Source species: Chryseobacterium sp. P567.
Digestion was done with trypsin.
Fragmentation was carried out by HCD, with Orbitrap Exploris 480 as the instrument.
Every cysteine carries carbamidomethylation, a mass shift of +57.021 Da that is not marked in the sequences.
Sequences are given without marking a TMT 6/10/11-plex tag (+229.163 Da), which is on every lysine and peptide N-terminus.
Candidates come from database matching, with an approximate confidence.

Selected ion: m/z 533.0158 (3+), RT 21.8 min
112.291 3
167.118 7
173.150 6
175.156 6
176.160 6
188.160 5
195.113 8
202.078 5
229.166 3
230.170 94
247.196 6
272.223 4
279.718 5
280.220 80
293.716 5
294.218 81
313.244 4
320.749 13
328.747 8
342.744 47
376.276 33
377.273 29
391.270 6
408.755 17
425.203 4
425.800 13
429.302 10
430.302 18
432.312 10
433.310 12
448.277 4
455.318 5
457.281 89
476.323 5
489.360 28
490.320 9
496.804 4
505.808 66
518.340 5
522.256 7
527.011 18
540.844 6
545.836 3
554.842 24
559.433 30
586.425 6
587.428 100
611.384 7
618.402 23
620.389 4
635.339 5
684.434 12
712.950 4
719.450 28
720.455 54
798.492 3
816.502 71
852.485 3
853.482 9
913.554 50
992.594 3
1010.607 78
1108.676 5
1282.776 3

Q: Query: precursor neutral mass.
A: A neutral mass of 1596.026 Da follows from (m/z − 1.00728) × 3.

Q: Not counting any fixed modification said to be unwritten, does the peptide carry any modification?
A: No, none.

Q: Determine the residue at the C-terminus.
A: Residue: lysine (K).

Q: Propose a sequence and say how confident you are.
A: KPPPTEIK
Conf.: 99%

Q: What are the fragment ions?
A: y1 376.276; y2 489.360; y3 618.402; y4 719.450; y5 816.502; y5^2+ 408.755; y6 913.554; y6^2+ 457.281; y7 1010.607; y7^2+ 505.808; b1 587.428; b1^2+ 294.218; b2^2+ 342.744; b3^2+ 391.270; b5^2+ 490.320; b6 1108.676; b6^2+ 554.842; b7^2+ 611.384; y5-H2O 798.492; y6-H2O^2+ 448.277; y7-H2O 992.594; y7-H2O^2+ 496.804; b6-H2O^2+ 545.836; a1 559.433; precursor-H2O^3+ 527.011; int(PP-CO) 167.118; int(PP) 195.113; int(PPTE) 425.203; int(PPPTE) 522.256; int(PPPTEI) 635.339; whole tag 230.170

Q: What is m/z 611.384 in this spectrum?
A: m/z 611.384 is identified as b7^2+, representing the first 7 residues (KPPPTEI), charge 2+.